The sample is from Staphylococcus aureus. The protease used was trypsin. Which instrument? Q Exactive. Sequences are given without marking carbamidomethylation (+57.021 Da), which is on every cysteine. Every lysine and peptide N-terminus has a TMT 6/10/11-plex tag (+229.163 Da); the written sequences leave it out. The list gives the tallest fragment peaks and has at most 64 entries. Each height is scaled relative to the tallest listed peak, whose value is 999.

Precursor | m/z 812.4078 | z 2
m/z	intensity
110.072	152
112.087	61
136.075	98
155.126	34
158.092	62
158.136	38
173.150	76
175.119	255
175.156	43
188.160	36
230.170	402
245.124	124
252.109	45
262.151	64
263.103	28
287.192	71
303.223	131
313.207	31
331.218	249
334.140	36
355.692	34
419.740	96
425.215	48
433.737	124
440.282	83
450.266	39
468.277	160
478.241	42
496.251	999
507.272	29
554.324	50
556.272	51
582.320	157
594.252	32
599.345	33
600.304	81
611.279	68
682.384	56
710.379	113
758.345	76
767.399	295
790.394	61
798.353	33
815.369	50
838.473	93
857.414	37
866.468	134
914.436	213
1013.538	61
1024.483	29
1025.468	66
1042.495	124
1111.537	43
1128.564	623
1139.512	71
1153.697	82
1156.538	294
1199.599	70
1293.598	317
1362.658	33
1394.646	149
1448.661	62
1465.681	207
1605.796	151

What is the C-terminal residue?
Arginine, symbol R.

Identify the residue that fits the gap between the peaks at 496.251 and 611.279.
The observed gap, 115.028, agrees with the residue mass of aspartate (D), 115.027.

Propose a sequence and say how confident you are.
THNQGVFDAYSR (prob. 99%)

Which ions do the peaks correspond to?
* 110.07 = imm H
* 112.09 = imm R-17
* 136.08 = imm Y
* 158.09 = y_1-17
* 175.12 = y_1
* 230.17 = tag ion
* 245.12 = y_2-17
* 252.11 = int(HN)
* 262.15 = y_2
* 263.10 = int(FD)
* 303.22 = a_1
* 331.22 = b_1
* 334.14 = int(FDA)
* 425.22 = y_3
* 433.74 = b_6(2+)
* 440.28 = a_2
* 450.27 = b_2-18
* 468.28 = b_2
* 478.24 = y_4-18
* 496.25 = y_4
* 507.27 = b_7(2+)
* 554.32 = a_3
* 556.27 = b_8-17(2+)
* 582.32 = b_3
* 594.25 = y_5-17
* 600.30 = b_9(2+)
* 611.28 = y_5
* 682.38 = a_4
* 710.38 = b_4
* 758.35 = y_6
* 767.40 = b_5
* 838.47 = a_6
* 857.41 = y_7
* 866.47 = b_6
* 914.44 = y_8
* 1013.54 = b_7
* 1024.48 = y_9-18
* 1025.47 = y_9-17
* 1042.50 = y_9
* 1111.54 = b_8-17
* 1128.56 = b_8
* 1139.51 = y_10-17
* 1156.54 = y_10
* 1199.60 = b_9
* 1293.60 = y_11
* 1362.66 = b_10

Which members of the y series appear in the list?
y1, y2, y3, y4, y5, y6, y7, y8, y9, y10 and y11.

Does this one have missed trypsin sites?
Zero.